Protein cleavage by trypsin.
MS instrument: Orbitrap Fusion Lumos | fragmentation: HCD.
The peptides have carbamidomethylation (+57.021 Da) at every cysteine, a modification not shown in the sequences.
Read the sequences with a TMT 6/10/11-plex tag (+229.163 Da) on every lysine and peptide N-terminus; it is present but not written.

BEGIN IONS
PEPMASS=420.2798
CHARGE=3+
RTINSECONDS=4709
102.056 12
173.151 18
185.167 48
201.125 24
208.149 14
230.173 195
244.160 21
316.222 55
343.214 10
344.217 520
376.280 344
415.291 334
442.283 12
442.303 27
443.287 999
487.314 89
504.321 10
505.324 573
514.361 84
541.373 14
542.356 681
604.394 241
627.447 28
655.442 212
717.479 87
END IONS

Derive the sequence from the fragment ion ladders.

Converting the precursor at m/z 420.2798 (3+) to neutral mass gives 1257.818 Da.

y series | from C-terminus | start H2O + H+ (19.018):
y1 376.280: +357.262 = K(+229.16)
y2 505.324: +129.044 = E
y3 604.394: +99.070 = V
y4 717.479: +113.085 = L/I
Last y -> MH+ (whole peptide): 541.35 = tentatively R + R, after taking off the terminal +229.16

b series (read from the N-terminus; start 1.007, a proton):
b1 344.217: +343.210 = N with the terminal +229.16
b2 443.287: +99.070 = V
b3 542.356: +99.069 = V
b4 655.442: +113.086 = L/I
(MH+ - H2O) less the final b ion: 585.37 = unidentified residues

The peptide assignment is NVVLVEK, for which the calculated mass is 1257.806 Da. Telling L from I takes more than these masses.

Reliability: 99%
Identified fragments:
mz,ion
376.280,y1
505.324,y2
604.394,y3
717.479,y4
344.217,b1
443.287,b2
542.356,b3
655.442,b4
487.314,y2-H2O
244.160,y2-H2O^2
316.222,a1
415.291,a2
514.361,a3
627.447,a4
102.056,imm. E
230.173,whole tag